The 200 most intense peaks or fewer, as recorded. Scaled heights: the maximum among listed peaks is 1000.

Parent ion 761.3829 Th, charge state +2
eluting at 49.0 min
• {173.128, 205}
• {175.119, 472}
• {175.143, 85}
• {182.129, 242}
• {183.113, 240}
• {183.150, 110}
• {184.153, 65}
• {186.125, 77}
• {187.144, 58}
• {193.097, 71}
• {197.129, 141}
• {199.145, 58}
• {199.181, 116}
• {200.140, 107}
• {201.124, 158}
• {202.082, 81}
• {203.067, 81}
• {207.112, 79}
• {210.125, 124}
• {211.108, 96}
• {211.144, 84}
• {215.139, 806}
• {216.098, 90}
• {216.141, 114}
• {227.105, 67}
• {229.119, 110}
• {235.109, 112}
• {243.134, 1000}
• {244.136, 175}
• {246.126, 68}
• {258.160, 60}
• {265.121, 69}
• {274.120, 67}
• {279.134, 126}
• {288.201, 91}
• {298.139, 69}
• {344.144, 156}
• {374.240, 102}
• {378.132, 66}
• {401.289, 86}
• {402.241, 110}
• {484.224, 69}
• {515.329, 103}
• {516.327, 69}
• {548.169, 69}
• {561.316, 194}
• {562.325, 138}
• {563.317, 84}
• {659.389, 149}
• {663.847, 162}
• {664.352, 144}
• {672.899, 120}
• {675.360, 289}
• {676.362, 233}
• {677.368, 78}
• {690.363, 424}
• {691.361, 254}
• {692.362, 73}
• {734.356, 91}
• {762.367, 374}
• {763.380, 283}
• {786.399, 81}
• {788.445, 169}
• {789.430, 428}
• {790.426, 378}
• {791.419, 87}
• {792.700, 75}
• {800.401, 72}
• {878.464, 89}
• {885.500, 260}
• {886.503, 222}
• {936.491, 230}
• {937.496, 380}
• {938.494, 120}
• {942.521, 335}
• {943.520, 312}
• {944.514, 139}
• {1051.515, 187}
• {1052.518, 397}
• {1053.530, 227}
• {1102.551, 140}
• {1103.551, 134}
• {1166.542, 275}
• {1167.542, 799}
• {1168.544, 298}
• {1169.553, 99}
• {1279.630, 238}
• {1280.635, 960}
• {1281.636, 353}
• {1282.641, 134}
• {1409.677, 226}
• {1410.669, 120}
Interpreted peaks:
175.12 y1 +R
288.20 y2 +L
401.29 y3 +L
561.32 y4 +C(cam)
690.36 y5 +E
789.43 y6 +V
936.49 y7 +F
1051.52 y8 +D
1166.54 y9 +D
1279.63 y10 +L
243.13 b2 +IE
215.14 a2
344.14 int. LDD
216.14 a2 M+1
244.14 b2 M+1
691.36 y5 M+1
692.36 y5 M+2
790.43 y6 M+1
Call: IELDDFVEC(cam)LLR (high)
Formula: C67H108N16O22S | Calculated monoisotopic mass: 1520.7545 Da | Precursor error: -2.1 ppm | Intensity explained: 32% | Cleavages seen: 10 of 11 | Source protein: NADH dehydrogenase [ubiquinone] iron-sulfur protein 5 (NDUFS5, A0A8U0MG39) | Protein positions: 58-69 | Neutral mass: 1520.751 Da | Residues whose order the peaks leave open: I1-E2

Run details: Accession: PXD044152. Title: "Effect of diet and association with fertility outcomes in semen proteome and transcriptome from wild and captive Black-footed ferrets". The sample under study is from Mustela nigripes. Semen from wild and captive black-footed ferrets kept on different diets (wild prairie dog diet, control horsemeat diet, vitamin E supplemented diet, carcass diet) was profiled by proteomics and transcriptomics to explore links between diet, captivity and fertility. For proteomics, semen from animals of the same diet group was pooled because protein amounts were small. The sample: material: semen (pooled by diet group); method: C18 nanoLC 60 min, Orbitrap Exploris 480, data-dependent acquisition. The proteins underwent trypsin digestion.